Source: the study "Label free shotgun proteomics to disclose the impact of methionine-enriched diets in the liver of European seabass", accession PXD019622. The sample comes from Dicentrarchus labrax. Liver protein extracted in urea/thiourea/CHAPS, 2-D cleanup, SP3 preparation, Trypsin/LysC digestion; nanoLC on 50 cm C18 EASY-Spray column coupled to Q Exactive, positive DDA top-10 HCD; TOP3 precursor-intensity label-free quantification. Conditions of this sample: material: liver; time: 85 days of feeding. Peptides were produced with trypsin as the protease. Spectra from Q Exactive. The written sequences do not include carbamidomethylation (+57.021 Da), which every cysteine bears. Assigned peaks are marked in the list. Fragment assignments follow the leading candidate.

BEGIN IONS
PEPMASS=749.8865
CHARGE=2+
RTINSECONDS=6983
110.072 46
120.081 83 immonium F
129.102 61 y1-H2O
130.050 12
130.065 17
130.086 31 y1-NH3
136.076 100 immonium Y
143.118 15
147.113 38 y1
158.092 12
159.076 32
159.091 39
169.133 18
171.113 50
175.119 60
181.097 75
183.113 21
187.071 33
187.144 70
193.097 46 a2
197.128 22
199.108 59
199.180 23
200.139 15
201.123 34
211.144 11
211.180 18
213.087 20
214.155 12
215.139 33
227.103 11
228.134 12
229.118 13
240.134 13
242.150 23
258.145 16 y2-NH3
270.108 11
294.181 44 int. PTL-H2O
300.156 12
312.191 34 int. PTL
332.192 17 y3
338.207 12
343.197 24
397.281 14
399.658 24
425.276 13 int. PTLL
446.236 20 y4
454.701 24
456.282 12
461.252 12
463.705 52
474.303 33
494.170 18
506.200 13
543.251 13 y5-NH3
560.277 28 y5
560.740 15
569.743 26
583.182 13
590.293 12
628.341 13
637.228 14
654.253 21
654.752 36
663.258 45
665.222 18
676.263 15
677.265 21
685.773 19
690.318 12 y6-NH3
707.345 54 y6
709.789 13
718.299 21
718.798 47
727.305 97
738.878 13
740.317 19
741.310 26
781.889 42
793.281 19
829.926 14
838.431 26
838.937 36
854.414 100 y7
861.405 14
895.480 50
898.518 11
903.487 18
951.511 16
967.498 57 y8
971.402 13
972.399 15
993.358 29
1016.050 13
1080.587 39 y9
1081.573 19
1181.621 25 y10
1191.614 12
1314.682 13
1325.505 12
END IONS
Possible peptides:
1. GYPTLLFFNNGQK (prob. 0.99)
Elemental formula: C71H103N17O19
Precursor error: -2.1 ppm
Bonds covered: 9 of 12
Protein: protein disulfide-isomerase (txndc5, A0A8C4GKD9)
Protein positions: 269-281
Taxon: Dicentrarchus labrax
Observed mass: 1497.758 Da